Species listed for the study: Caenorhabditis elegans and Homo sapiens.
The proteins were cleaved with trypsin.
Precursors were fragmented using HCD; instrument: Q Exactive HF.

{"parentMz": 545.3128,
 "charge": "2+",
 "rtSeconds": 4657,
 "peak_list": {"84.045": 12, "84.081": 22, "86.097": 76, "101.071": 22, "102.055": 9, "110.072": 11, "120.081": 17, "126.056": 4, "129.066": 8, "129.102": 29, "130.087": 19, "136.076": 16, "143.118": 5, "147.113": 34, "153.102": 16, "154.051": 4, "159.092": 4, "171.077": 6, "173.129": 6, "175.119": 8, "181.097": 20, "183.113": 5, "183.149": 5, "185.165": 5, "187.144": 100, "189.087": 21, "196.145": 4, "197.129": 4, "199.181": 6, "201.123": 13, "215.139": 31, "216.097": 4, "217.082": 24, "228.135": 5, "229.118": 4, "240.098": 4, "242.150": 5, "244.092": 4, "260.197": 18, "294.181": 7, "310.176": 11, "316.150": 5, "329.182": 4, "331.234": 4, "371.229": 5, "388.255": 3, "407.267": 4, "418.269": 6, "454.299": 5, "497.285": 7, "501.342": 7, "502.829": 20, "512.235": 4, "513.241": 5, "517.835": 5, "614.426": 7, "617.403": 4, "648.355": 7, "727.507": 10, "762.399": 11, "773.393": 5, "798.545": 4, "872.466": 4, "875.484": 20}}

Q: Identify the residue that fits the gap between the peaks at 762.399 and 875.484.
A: The separation is 113.085, consistent with leucine or isoleucine (L/I) at residue mass 113.084.

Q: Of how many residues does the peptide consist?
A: 10 residues.

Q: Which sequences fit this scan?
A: TLLNTESALK (prob. 99%)

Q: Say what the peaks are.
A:
187.144 a2
86.097 imm. L/I
147.113 y1
215.139 b2
129.102 y1-H2O
217.082 internal ES
84.081 imm. K-NH3
189.087 internal ES-CO
875.484 y8
130.087 y1-NH3
260.197 y2
84.045 imm. E-H2O
762.399 y7
102.055 imm. E
648.355 y6
418.269 y4
228.135 internal LN
216.097 internal NT
197.129 b2-H2O
329.182 internal LNT
331.234 y3